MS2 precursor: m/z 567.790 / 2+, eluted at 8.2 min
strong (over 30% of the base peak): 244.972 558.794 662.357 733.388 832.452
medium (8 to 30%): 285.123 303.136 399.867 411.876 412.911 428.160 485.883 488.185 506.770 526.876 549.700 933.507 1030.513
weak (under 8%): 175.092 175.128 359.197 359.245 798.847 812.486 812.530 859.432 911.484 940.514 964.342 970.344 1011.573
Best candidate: NSTVASSEALR (firm)
Modified residues: none; Calculated monoisotopic mass: 1133.5677 Da; Measured neutral mass: 1133.565 Da
Assigned peaks: b3-18 (285.12), b3 (303.14), int STVA (359.20), y3 (359.25), prec-18(2+) (558.79), y6 (662.36), y7 (733.39), y8 (832.45), y9 (933.51)

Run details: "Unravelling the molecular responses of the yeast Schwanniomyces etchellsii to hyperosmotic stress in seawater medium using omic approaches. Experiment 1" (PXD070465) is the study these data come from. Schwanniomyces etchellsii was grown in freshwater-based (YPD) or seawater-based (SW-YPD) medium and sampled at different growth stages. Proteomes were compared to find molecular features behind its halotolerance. Sample details: organism: Schwanniomyces etchellsii; strain: CECT 11406; material: yeast cells. Digestion: trypsin. The measurements were made on TripleTOF 6600+.